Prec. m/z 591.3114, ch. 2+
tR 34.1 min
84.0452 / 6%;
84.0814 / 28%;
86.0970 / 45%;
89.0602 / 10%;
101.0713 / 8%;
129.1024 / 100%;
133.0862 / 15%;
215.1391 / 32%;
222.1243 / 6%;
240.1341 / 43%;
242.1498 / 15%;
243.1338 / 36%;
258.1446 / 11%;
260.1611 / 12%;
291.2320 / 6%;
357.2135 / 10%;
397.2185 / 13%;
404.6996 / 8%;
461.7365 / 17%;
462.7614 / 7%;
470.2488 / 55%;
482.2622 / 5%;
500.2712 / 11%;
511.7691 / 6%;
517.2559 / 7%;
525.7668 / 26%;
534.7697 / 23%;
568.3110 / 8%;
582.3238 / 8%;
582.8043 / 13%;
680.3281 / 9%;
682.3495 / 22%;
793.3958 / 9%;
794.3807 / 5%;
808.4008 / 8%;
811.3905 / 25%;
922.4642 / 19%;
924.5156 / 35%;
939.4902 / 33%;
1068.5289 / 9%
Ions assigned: y2 = 260.1611; y3 = 397.2185; y6 = 682.3495; y7 = 811.3905; y8 = 939.4902; y8^2 = 470.2488; y9 = 1068.5289; y9^2 = 534.7697; b2 = 243.1338; b4 = 500.2712; b8 = 922.4642; b8^2 = 461.7365; b9^2 = 525.7668; y2-18 = 242.1498; y7-18 = 793.3958; b4-18 = 482.2622; b9-17^2 = 517.2559; a2 = 215.1391; prec-17^2 = 582.8043; internal-EK-18 = 240.1341; internal-EK = 258.1446; imm. E-18 = 84.0452; imm. K-17 = 84.0814; imm. L/I = 86.0970; imm. Q = 101.0713
Possible peptides:
  IEKEGVEHQL 99%
Mass error: -0.5 ppm | Organism: Homo sapiens | Stretches of unproven order: G5-E7

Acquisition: Origin (species): Homo sapiens. Sample conditions: strain: HMy2.C1R transfected with HLA-B*40:02; material: B lymphoblastoid cells; extract: HLA class I-bound peptides (W6/32 immunoaffinity, acid elution). Note that the peptides were measured with no protease digestion. MS/MS on Q Exactive, fragmentation by HCD.